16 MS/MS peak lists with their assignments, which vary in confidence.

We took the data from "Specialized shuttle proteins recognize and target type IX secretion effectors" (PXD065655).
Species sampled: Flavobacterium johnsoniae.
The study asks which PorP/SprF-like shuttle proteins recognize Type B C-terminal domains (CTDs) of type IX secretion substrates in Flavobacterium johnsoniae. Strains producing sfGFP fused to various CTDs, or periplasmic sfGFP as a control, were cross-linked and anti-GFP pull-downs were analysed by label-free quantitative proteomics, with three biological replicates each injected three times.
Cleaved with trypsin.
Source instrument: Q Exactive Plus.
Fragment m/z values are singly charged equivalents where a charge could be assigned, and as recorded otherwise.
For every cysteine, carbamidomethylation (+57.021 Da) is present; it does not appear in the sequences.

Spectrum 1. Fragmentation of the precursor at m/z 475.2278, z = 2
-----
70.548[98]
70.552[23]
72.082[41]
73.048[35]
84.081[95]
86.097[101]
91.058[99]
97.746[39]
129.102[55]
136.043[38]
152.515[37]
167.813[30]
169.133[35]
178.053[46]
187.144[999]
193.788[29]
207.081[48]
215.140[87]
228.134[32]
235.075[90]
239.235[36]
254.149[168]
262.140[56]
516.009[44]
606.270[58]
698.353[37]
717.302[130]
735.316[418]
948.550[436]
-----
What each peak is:
m/z 262.140: y2+
m/z 606.270: y5+
m/z 735.316: y6+
m/z 215.140: b2+
m/z 129.102: y1-H2O+
m/z 717.302: y6-H2O+
m/z 187.144: a2+
m/z 84.081: imm K-NH3
m/z 86.097: imm L/I
Sequence: TIETNEDK (90%)
Backbone bonds with an ion: 3 of 7 | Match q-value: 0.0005 | Precursor neutral mass: 948.441 Da | Order not shown by the fragments: T1-I2, T4-E6, D7-K8

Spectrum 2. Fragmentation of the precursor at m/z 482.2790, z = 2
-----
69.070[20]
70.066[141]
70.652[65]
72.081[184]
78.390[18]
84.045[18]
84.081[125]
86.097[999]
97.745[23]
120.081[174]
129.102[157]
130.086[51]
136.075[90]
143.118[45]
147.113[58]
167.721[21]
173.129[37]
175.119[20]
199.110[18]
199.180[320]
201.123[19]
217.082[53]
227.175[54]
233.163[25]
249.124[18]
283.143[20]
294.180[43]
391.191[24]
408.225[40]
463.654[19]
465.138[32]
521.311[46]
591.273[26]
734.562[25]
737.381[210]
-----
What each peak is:
m/z 147.113: y1+
m/z 294.180: y2+
m/z 408.225: y3+
m/z 521.311: y4+
m/z 737.381: y6+
m/z 227.175: b2+
m/z 129.102: y1-H2O+
m/z 130.086: y1-NH3+
m/z 199.180: a2+
m/z 173.129: int. IS-CO
m/z 201.123: int. IS
m/z 217.082: int. SE
m/z 84.045: imm E-H2O
m/z 84.081: imm K-NH3
m/z 86.097: imm L/I
m/z 120.081: imm F
Sequence: IISELNFK (99%)
Backbone bonds with an ion: 5 of 7 | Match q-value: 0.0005 | Precursor neutral mass: 962.543 Da | Order not shown by the fragments: S3-E4

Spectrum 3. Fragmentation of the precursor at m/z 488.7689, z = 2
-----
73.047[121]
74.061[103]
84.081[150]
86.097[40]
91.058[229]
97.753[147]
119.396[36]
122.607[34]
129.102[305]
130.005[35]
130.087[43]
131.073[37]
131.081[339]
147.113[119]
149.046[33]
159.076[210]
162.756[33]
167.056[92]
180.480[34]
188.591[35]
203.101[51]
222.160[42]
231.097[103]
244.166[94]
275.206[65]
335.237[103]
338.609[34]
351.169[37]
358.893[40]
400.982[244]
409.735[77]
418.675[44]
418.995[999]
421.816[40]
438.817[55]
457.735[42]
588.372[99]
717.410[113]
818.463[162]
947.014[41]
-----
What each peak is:
m/z 147.113: y1+
m/z 275.206: y2+
m/z 588.372: y5+
m/z 717.410: y6+
m/z 818.463: y7+
m/z 409.735: y7++
m/z 159.076: b2+
m/z 129.102: y1-H2O+
m/z 130.087: y1-NH3+
m/z 131.081: a2+
m/z 74.061: imm T
m/z 84.081: imm K-NH3
m/z 86.097: imm L/I
Sequence: SATEAEIKK (99%)
Backbone bonds with an ion: 5 of 8 | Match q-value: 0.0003 | Precursor neutral mass: 975.523 Da | Order not shown by the fragments: S1-A2, A5-I7

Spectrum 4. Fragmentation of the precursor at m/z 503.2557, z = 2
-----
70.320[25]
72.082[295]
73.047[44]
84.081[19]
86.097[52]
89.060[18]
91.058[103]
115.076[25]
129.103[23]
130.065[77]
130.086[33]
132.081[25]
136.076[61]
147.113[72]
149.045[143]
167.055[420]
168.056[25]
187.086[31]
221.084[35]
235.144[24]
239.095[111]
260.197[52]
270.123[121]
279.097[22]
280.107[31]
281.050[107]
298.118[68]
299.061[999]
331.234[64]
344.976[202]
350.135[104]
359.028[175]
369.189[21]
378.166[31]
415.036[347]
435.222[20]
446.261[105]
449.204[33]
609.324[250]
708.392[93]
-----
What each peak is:
m/z 147.113: y1+
m/z 260.197: y2+
m/z 331.234: y3+
m/z 446.261: y4+
m/z 609.324: y5+
m/z 708.392: y6+
m/z 298.118: b2+
m/z 129.103: y1-H2O+
m/z 130.086: y1-NH3+
m/z 280.107: b2-H2O+
m/z 270.123: a2+
m/z 369.189: a3+
m/z 350.135: int. YDA
m/z 378.166: int. VYD
m/z 449.204: int. VYDA
m/z 72.082: imm V
m/z 84.081: imm K-NH3
m/z 86.097: imm L/I
m/z 136.076: imm Y
Sequence: (-17.03)-QWVYDAIK (99%)
Backbone bonds with an ion: 6 of 7 | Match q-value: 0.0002 | Precursor neutral mass: 1004.497 Da | Order not shown by the fragments: Q1-W2

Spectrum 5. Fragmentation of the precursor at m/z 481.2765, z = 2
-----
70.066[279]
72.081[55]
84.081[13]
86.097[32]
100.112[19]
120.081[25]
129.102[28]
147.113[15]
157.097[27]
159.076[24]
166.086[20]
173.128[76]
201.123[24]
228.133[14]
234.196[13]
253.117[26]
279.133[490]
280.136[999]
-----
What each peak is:
m/z 147.113: y1+
m/z 129.102: y1-H2O+
m/z 72.081: imm V
m/z 84.081: imm K-NH3
m/z 86.097: imm L/I
m/z 120.081: imm F
Sequence: VNNFQIVK (60%)
Precursor neutral mass: 960.538 Da

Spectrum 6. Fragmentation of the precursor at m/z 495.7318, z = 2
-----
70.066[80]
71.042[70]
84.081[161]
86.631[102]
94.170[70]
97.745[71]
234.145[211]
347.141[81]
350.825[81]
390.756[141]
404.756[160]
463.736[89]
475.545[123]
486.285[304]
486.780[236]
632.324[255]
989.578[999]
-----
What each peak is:
m/z 234.145: y2+
m/z 632.324: y6+
m/z 463.736: p-CH4SO++
m/z 70.066: imm P
m/z 84.081: imm K-NH3
Sequence: M(+15.99)PNPTAESK (90%)
Backbone bonds with an ion: 2 of 8 | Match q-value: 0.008 | Precursor neutral mass: 989.449 Da | Order not shown by the fragments: M1-N3, P4-E7, S8-K9

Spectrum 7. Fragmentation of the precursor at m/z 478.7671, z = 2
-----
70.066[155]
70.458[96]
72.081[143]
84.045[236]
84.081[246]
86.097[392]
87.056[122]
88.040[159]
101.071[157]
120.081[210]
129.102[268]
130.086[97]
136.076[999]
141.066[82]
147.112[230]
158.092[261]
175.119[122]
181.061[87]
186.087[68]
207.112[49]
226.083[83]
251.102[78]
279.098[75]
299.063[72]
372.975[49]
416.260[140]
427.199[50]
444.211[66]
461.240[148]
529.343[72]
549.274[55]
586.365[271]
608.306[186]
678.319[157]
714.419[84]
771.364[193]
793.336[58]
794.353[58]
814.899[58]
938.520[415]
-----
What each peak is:
m/z 175.119: y1+
m/z 416.260: y3+
m/z 529.343: y4+
m/z 586.365: y5+
m/z 714.419: y6+
m/z 158.092: y1-NH3+
m/z 226.083: b2-NH3+
m/z 101.071: a1+
m/z 84.045: imm Q-NH3
m/z 86.097: imm L/I
m/z 87.056: imm N
Sequence: QNQGLQIR (99%)
Backbone bonds with an ion: 5 of 7 | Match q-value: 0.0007 | Precursor neutral mass: 955.520 Da | Order not shown by the fragments: Q1-N2, Q6-I7

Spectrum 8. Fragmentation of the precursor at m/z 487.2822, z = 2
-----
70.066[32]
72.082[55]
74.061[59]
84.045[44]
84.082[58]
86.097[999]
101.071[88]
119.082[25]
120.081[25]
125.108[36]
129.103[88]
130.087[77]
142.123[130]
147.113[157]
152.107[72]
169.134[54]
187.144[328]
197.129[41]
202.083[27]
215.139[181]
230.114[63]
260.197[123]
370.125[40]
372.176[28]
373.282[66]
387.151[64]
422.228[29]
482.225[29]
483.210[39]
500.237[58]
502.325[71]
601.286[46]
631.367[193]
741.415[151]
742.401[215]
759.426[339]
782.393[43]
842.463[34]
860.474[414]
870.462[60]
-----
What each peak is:
m/z 147.113: y1+
m/z 260.197: y2+
m/z 373.282: y3+
m/z 502.325: y4+
m/z 631.367: y5+
m/z 759.426: y6+
m/z 860.474: y7+
m/z 215.139: b2+
m/z 601.286: b5+
m/z 129.103: y1-H2O+
m/z 130.087: y1-NH3+
m/z 741.415: y6-H2O+
m/z 742.401: y6-NH3+
m/z 842.463: y7-H2O+
m/z 422.228: y7-NH3++
m/z 197.129: b2-H2O+
m/z 187.144: a2+
m/z 230.114: int. TQ
m/z 372.176: int. EEI
m/z 387.151: int. QEE
m/z 500.237: int. QEEI
m/z 74.061: imm T
m/z 84.045: imm E-H2O
m/z 84.082: imm K-NH3
m/z 86.097: imm L/I
m/z 101.071: imm Q
Sequence: LTQEEILK (99%)
Backbone bonds with an ion: 7 of 7 | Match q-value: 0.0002 | Precursor neutral mass: 972.550 Da | Order not shown by the fragments: none

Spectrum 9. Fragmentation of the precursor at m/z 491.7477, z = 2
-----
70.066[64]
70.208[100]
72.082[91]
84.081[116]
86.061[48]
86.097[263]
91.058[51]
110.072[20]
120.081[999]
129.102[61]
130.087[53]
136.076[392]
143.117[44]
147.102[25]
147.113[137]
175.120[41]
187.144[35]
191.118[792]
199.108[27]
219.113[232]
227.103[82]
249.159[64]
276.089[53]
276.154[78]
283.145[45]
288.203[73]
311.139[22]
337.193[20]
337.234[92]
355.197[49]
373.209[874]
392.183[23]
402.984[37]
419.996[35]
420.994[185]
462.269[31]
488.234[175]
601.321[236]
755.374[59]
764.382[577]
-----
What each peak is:
m/z 147.113: y1+
m/z 276.154: y2+
m/z 373.209: y3+
m/z 488.234: y4+
m/z 601.321: y5+
m/z 764.382: y6+
m/z 219.113: b2+
m/z 129.102: y1-H2O+
m/z 130.087: y1-NH3+
m/z 355.197: y3-H2O+
m/z 191.118: a2+
m/z 199.108: int. PE-CO
m/z 227.103: int. PE
m/z 283.145: int. FY-CO
m/z 311.139: int. FY
m/z 392.183: int. YLD
m/z 70.066: imm P
m/z 84.081: imm K-NH3
m/z 86.097: imm L/I
m/z 120.081: imm F
m/z 136.076: imm Y
Sequence: AFYLDPEK (99%)
Backbone bonds with an ion: 6 of 7 | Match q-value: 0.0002 | Precursor neutral mass: 981.481 Da | Order not shown by the fragments: A1-F2

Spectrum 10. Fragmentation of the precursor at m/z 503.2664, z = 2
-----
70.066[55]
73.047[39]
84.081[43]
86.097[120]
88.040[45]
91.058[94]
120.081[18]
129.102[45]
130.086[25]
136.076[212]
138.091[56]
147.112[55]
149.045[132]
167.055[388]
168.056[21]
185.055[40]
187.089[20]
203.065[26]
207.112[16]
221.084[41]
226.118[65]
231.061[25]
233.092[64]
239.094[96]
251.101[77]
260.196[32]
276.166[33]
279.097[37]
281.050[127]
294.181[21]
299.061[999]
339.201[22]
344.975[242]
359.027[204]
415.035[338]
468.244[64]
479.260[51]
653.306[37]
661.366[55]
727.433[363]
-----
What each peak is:
m/z 147.112: y1+
m/z 260.196: y2+
m/z 727.433: y6+
m/z 279.097: b2+
m/z 129.102: y1-H2O+
m/z 130.086: y1-NH3+
m/z 251.101: a2+
m/z 339.201: int. PQI
m/z 468.244: int. PQIE
m/z 70.066: imm P
m/z 84.081: imm K-NH3
m/z 86.097: imm L/I
m/z 88.040: imm D
m/z 136.076: imm Y
Sequence: YDPQIEIK (90%)
Backbone bonds with an ion: 3 of 7 | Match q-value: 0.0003 | Precursor neutral mass: 1004.518 Da | Order not shown by the fragments: Y1-D2, P3-E6

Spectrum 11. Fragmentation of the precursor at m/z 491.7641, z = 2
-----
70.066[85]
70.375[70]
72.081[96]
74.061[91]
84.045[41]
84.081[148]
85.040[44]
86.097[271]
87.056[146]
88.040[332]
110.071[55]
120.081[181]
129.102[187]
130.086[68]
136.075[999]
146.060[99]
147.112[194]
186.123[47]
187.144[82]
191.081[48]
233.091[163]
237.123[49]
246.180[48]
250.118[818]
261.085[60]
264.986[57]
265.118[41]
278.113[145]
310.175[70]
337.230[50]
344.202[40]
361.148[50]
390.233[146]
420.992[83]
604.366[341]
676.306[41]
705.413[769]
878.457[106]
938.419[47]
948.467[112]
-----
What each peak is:
m/z 147.112: y1+
m/z 246.180: y2+
m/z 390.233: y4+
m/z 604.366: y6+
m/z 705.413: y7+
m/z 278.113: b2+
m/z 129.102: y1-H2O+
m/z 130.086: y1-NH3+
m/z 344.202: y7-H2O++
m/z 261.085: b2-NH3+
m/z 361.148: b3-H2O+
m/z 87.056: a1+
m/z 250.118: a2+
m/z 237.123: int. YT-CO
m/z 265.118: int. YT
m/z 72.081: imm V
m/z 74.061: imm T
m/z 84.081: imm K-NH3
m/z 86.097: imm L/I
m/z 136.075: imm Y
Sequence: NYTITGSVK (99%)
Backbone bonds with an ion: 5 of 8 | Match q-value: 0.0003 | Precursor neutral mass: 981.514 Da | Order not shown by the fragments: N1-Y2, I4-T5, G6-S7

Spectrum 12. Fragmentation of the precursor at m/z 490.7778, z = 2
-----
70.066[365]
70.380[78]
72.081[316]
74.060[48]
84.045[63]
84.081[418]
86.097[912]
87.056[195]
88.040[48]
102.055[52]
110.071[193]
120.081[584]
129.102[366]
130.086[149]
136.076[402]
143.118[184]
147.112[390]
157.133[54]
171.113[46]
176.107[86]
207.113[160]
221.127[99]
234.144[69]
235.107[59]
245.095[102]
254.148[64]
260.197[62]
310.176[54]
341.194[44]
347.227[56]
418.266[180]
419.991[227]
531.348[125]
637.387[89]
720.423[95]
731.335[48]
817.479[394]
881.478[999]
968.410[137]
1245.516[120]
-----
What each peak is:
m/z 147.112: y1+
m/z 310.176: y2+
m/z 637.387: y5+
m/z 881.478: y7+
m/z 129.102: y1-H2O+
m/z 130.086: y1-NH3+
m/z 254.148: y4-NH3++
m/z 817.479: y7-CH4SO+
m/z 245.095: int. PM(+15.99)
m/z 70.066: imm P
m/z 72.081: imm V
m/z 74.060: imm T
m/z 84.081: imm K-NH3
m/z 86.097: imm L/I
m/z 136.076: imm Y
Sequence: VPM(+15.99)IITYK (99%)
Backbone bonds with an ion: 4 of 7 | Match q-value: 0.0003 | Precursor neutral mass: 979.541 Da | Order not shown by the fragments: P2-M3, I4-T6

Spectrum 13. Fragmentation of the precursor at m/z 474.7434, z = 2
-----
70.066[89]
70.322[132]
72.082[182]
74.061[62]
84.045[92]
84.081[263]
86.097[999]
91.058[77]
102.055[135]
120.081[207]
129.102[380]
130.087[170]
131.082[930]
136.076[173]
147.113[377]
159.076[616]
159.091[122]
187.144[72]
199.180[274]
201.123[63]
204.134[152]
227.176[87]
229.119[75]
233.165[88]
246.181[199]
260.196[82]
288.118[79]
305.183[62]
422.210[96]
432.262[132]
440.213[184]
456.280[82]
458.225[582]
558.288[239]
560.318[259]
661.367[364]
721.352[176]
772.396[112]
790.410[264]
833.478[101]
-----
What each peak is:
m/z 147.113: y1+
m/z 246.181: y2+
m/z 432.262: y3+
m/z 560.318: y5+
m/z 661.367: y6+
m/z 790.410: y7+
m/z 159.076: b2+
m/z 288.118: b3+
m/z 129.102: y1-H2O+
m/z 130.087: y1-NH3+
m/z 772.396: y7-H2O+
m/z 131.082: a2+
m/z 72.082: imm V
m/z 74.061: imm T
m/z 84.045: imm E-H2O
m/z 84.081: imm K-NH3
m/z 102.055: imm E
m/z 159.091: imm W
Sequence: SAETGAWVK (99%)
Backbone bonds with an ion: 6 of 8 | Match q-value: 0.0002 | Precursor neutral mass: 947.472 Da | Order not shown by the fragments: S1-A2, G5-A6

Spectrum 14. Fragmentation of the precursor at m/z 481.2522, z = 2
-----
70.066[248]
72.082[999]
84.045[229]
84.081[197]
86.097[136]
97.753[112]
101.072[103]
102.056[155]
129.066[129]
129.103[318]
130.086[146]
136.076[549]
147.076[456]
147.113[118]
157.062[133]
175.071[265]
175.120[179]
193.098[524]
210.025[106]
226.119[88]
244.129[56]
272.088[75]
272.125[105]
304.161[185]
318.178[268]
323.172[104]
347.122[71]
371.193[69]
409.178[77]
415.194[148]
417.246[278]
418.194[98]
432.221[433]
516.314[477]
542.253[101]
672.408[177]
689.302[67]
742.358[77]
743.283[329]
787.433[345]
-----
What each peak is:
m/z 147.113: y1+
m/z 318.178: y3+
m/z 417.246: y4+
m/z 516.314: y5+
m/z 672.408: y7+
m/z 787.433: y8+
m/z 175.071: b2+
m/z 347.122: b4+
m/z 129.103: y1-H2O+
m/z 130.086: y1-NH3+
m/z 244.129: y2-NH3+
m/z 157.062: b2-H2O+
m/z 272.088: b3-H2O+
m/z 147.076: a2+
m/z 272.125: int. DGV
m/z 371.193: int. DGVV
m/z 72.082: imm V
m/z 84.081: imm K-NH3
Sequence: SSDGVVVGNK (99%)
Backbone bonds with an ion: 7 of 9 | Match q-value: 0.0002 | Precursor neutral mass: 960.490 Da | Order not shown by the fragments: G8-N9

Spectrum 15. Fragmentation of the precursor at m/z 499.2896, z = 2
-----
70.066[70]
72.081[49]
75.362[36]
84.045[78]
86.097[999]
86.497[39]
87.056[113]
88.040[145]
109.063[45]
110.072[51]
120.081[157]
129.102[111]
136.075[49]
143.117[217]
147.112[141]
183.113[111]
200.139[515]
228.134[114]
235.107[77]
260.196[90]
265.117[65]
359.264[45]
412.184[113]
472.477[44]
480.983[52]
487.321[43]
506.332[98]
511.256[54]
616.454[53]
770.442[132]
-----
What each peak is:
m/z 147.112: y1+
m/z 260.196: y2+
m/z 359.264: y3+
m/z 506.332: y4+
m/z 770.442: y6+
m/z 228.134: b2+
m/z 129.102: y1-H2O+
m/z 87.056: a1+
m/z 200.139: a2+
m/z 265.117: int. TY
m/z 412.184: int. TYF
m/z 511.256: int. TYFV
m/z 72.081: imm V
m/z 86.097: imm L/I
m/z 120.081: imm F
m/z 136.075: imm Y
Sequence: NLTYFVIK (99%)
Backbone bonds with an ion: 5 of 7 | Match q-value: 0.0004 | Precursor neutral mass: 996.565 Da | Order not shown by the fragments: N1-L2, T3-Y4

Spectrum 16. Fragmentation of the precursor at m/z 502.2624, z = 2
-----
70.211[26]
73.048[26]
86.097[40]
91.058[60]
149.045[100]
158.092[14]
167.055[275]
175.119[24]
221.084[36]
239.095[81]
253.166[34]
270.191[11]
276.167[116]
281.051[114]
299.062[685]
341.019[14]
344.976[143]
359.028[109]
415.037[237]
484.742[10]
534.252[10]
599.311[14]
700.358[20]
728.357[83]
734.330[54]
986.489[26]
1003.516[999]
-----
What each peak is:
m/z 175.119: y1+
m/z 276.167: y2+
m/z 534.252: y4+
m/z 734.330: y6+
m/z 270.191: b2+
m/z 599.311: b5+
m/z 728.357: b6+
m/z 158.092: y1-NH3+
m/z 253.166: b2-NH3+
m/z 700.358: a6+
m/z 1003.516: p+
m/z 86.097: imm L/I
Sequence: LRAEEETR (90%)
Backbone bonds with an ion: 5 of 7 | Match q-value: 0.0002 | Precursor neutral mass: 1002.510 Da | Order not shown by the fragments: L1-R2, A3-E4